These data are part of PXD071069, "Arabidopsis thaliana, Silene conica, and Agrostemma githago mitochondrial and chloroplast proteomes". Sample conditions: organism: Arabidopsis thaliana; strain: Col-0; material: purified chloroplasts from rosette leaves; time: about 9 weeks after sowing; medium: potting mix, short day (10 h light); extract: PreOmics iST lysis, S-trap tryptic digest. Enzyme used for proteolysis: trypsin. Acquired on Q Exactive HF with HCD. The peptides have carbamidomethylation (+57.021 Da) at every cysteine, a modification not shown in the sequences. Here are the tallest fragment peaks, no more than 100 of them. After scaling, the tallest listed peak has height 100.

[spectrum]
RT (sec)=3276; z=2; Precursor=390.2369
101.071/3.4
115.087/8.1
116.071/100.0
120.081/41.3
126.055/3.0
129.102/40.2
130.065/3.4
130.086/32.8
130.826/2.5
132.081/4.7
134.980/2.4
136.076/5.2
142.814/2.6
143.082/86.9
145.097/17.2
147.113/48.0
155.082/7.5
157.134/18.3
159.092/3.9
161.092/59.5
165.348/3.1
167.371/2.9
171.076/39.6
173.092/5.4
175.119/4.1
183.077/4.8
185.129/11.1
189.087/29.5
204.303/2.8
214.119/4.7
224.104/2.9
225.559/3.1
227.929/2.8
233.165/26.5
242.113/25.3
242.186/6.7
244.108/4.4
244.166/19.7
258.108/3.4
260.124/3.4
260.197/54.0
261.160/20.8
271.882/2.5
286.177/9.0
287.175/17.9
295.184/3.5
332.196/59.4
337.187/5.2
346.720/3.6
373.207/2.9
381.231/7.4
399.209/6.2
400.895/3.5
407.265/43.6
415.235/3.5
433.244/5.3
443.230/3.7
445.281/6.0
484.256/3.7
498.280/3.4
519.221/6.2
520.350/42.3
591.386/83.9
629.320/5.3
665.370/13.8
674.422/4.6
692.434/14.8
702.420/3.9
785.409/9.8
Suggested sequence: STALFIK
Confidence in the match: 99%
PTMs: none
Mass error: +0.5 ppm
Intensity explained: 67%
Bonds covered: 6 of 6
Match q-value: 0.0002
Stretches of unproven order: none
Identified fragments: immonium F 120.081, y1-H2O 129.102, y1-NH3 130.086, internal TA-CO 145.097, y1 147.113, internal TA-H2O 155.082, internal AL-CO 157.134, a2 161.092, b2-H2O 171.076, internal TA 173.092, internal AL 185.129, b2 189.087, internal LF-CO 233.165, b3-H2O 242.113, y2-H2O 242.186, b3 260.124, y2 260.197, internal LF 261.160, internal TAL 286.177, internal ALF 332.196, y6^2 346.720, b4 373.207, p-H2O^2 381.231, y3 407.265, internal TALF 433.244, internal ALFI 445.281, y4 520.350, y5 591.386, y6-H2O 674.422, y6 692.434